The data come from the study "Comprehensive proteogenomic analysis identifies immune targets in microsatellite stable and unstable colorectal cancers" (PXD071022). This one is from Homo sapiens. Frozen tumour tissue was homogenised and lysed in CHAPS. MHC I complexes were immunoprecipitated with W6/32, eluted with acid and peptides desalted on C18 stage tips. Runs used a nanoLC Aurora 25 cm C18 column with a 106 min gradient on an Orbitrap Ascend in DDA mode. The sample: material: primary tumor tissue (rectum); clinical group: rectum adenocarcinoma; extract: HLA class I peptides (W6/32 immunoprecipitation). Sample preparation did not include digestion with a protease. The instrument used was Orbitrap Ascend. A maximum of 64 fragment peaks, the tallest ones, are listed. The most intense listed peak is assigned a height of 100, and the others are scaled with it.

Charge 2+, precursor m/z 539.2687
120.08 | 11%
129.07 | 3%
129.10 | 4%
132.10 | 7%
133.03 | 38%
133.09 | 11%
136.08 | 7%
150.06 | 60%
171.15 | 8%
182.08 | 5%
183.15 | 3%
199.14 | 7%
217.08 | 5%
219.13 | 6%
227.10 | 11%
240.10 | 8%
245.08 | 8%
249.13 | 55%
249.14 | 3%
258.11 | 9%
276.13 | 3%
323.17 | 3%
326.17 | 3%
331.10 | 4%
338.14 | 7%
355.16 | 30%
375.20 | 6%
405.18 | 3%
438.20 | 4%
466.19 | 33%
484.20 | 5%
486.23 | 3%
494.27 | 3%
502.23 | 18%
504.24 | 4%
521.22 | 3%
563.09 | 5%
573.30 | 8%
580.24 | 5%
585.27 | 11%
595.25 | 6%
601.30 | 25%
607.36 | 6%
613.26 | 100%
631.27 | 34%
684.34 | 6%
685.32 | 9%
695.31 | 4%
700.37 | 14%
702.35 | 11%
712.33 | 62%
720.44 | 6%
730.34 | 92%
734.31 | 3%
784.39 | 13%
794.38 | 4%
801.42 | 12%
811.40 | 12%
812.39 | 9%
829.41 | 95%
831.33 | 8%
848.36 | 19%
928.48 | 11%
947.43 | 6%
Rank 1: EPEQFVVVM
Match probability: 0.99
Close rivals: none
Formula: C49H76N10O15S
Calculated monoisotopic mass: 1076.5212 Da
Precursor error: +1.5 ppm
Matched intensity: 75%
Backbone bonds with an ion: 6 of 8
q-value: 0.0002
Taxon: Homo sapiens
Precursor neutral mass: 1076.523 Da
Residues whose order the peaks leave open: E1-P2, E3-Q4
Peaks accounted for: 613.26 [b5-H2O], 829.41 [b7], 730.34 [b6], 712.33 [b6-H2O], 150.06 [y1], 249.13 [y2], 631.27 [b5], 466.19 [b4-H2O], 355.16 [int. PEQ], 601.30 [int. PEQFV], 502.23 [int. PEQF], 700.37 [int. PEQFVV], 801.42 [a7], 811.40 [b7-H2O], 928.48 [b8], 227.10 [b2], 702.35 [a6], 120.08 [Imm-F], 258.11 [int. EQ], 171.15 [int. VV-CO], 240.10 [int. EQ-H2O], 338.14 [b3-H2O], 199.14 [int. VV], 375.20 [int. QFV], 484.20 [b4], 504.24 [int. EQFV], 276.13 [int. QF], 405.18 [int. EQF]